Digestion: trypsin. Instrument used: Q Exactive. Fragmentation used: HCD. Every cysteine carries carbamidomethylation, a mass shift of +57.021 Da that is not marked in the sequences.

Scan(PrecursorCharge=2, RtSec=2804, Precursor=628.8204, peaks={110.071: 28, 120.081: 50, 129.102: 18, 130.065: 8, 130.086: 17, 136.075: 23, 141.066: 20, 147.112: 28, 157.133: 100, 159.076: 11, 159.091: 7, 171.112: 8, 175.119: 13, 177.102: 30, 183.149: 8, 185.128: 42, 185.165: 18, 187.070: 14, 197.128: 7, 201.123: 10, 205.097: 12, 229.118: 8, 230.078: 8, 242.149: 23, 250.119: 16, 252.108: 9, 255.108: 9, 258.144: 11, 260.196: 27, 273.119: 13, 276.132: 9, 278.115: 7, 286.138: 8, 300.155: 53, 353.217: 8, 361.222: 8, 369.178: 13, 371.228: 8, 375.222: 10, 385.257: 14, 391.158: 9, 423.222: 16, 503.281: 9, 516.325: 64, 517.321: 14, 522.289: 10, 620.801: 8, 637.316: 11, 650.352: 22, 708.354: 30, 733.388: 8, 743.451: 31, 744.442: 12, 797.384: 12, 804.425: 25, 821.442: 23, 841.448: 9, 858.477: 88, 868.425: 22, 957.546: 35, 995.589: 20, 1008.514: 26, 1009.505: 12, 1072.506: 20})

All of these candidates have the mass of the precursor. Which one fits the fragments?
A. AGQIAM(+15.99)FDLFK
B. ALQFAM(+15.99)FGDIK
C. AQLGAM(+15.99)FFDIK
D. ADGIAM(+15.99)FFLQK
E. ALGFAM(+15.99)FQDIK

The answer is E. Matched b and y ions: 2 for A, 6 for B, 4 for C, 2 for D and 10 for E.

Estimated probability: 99%
Peak labels: 120.081 -> Imm-F | 129.102 -> y_1-H2O | 130.086 -> y_1-NH3 | 147.112 -> y_1 | 157.133 -> a_2 | 185.128 -> b_2 | 242.149 -> b_3 | 260.196 -> y_2 | 276.132 -> internal GFA | 375.222 -> y_3 | 391.158 -> internal FQD | 503.281 -> y_4 | 650.352 -> y_5 | 733.388 -> y_6-CH4SO | 797.384 -> y_6 | 804.425 -> y_7-CH4SO | 868.425 -> y_7 | 1008.514 -> y_9-CH4SO | 1072.506 -> y_9